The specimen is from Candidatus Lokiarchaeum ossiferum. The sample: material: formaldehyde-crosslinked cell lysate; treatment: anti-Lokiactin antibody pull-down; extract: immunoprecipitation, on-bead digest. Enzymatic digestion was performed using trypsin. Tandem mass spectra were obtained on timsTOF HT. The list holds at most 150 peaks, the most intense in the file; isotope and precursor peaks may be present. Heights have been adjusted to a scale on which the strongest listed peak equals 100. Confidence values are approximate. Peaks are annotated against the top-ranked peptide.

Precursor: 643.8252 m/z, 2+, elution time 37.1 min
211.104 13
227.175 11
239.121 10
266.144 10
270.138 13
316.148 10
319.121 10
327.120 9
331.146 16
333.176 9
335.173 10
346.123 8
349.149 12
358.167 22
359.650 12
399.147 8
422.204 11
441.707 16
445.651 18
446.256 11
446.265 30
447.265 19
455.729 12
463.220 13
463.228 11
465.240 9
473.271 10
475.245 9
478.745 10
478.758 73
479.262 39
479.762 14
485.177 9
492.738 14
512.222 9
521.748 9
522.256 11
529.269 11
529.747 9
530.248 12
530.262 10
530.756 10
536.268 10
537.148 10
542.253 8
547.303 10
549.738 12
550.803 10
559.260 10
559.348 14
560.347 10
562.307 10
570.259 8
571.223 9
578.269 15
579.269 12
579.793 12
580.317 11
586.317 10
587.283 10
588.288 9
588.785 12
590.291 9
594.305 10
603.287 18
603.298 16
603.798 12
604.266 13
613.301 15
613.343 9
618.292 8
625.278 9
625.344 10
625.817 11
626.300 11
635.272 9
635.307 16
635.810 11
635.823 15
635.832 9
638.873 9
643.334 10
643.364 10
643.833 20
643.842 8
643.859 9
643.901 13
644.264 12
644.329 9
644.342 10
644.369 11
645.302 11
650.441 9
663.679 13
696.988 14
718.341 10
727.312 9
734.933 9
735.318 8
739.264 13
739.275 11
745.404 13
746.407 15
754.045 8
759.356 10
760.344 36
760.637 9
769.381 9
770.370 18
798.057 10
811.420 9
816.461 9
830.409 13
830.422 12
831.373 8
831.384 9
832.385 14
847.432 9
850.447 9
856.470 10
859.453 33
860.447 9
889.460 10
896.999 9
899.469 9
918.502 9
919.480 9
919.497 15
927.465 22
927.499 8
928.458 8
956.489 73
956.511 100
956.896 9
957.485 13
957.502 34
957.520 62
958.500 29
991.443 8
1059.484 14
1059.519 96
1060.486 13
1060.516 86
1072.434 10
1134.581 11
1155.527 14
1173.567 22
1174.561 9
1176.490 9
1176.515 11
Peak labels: 333.176 (y3), 446.265 (y4), 559.348 (y5), 745.404 (y7), 859.453 (y8), 956.511 (y9), 478.758 (y9(2+)), 1059.519 (y10), 530.262 (y10(2+)), 1173.567 (y11), 587.283 (y11(2+)), 331.146 (b3), 316.148 (y3-NH3), 521.748 (y10-NH3(2+)), 578.269 (y11-H2O(2+)), 211.104 (b2-NH3), 635.307 (precursor-NH3(2+)), 447.265 (y4 13C), 479.262 (y9(2+) 13C), 479.762 (y9(2+) 13C2), 560.347 (y5 13C), 635.810 (precursor-NH3(2+) 13C), 1060.516 (y10 13C), 1174.561 (y11 13C)
Putative peptide: LNCPNDAILGEK, 99%
Modifications: none
Elemental formula: C54H91N15O19S
Monoisotopic mass: 1285.6336 Da
Mass error: +1.7 ppm
Explained intensity: 30%
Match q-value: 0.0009
Stretches of unproven order: D6-A7, G10-K12